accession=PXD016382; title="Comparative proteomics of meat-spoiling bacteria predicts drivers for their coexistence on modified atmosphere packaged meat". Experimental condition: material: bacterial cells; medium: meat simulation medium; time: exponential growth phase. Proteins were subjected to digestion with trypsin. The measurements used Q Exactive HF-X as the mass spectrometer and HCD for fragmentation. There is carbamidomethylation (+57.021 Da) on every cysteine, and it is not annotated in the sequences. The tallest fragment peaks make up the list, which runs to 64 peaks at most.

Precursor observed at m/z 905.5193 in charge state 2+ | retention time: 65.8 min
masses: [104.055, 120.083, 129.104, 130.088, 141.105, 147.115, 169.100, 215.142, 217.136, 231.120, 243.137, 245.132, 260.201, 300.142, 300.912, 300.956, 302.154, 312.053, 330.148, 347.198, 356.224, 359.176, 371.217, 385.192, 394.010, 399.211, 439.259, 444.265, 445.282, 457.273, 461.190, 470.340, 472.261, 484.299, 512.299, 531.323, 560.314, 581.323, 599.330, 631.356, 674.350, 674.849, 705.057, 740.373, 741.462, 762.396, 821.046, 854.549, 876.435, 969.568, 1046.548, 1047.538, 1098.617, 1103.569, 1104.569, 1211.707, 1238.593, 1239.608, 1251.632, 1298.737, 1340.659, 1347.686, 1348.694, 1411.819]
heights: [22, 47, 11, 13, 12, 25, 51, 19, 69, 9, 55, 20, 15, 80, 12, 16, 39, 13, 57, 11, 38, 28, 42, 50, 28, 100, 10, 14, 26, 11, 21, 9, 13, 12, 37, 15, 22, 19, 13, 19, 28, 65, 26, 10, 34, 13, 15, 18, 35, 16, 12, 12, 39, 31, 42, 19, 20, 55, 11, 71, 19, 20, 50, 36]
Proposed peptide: PAMVISIEDLPIALEAK - 99%
Mods: none
Elemental formula: C82H140N18O25S
Calculated monoisotopic mass: 1808.9958 Da
Error: +15.6 ppm
Bonds covered: 12 of 16
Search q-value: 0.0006
Source protein: D-alanine--D-alanyl carrier protein ligase (dltA, A0AAW8RBK6)
Observed mass: 1809.024 Da
Interpreted peaks:
104.055  imm(M)
129.104  y1-H2O
130.088  y1-NH3
141.105  a2
147.115  y1
169.100  b2
300.142  b3
347.198  y3
371.217  a4
399.211  b4
439.259  internal DLPI
484.299  a5
512.299  b5
531.323  y5
581.323  b6-H2O
599.330  b6
741.462  y7
854.549  y8
969.568  y9
1098.617  y10
1211.707  y11
1298.737  y12
1411.819  y13